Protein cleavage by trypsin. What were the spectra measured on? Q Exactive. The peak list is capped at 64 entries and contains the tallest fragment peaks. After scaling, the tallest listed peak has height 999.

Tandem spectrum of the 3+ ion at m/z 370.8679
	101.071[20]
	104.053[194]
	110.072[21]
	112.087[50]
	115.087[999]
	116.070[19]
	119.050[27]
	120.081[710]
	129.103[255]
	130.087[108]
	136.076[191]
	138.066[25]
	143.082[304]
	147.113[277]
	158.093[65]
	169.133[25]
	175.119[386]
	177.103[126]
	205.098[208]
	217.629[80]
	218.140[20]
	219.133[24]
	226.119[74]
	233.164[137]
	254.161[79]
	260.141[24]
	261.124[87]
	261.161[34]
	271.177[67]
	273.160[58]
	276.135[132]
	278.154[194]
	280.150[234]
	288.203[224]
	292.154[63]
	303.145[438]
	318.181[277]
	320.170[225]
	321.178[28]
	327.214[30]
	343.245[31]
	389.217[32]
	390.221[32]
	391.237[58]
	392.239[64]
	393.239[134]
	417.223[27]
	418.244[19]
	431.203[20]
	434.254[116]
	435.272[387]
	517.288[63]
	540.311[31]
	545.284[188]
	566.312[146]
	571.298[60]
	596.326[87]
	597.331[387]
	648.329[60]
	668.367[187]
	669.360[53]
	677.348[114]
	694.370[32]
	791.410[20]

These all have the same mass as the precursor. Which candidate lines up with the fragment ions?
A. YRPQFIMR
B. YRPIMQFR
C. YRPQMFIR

Candidate C, YRPQMFIR. In terms of matched b and y ions, the counts are 7 for A, 5 for B and 9 for C.

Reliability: almost certain, 99%
Ions assigned: Imm-Q 101.07; Imm-M 104.05; Imm-R-17 112.09; Imm-F 120.08; Imm-Y 136.08; y1-17 158.09; y1 175.12; y3(2+) 218.14; y2-17 271.18; y2 288.20; b2-17 303.15; b2 320.17; b3 417.22; y3-17 418.24; y3 435.27; a4 517.29; b4 545.28; y4 566.31; y5-17 677.35; y5 694.37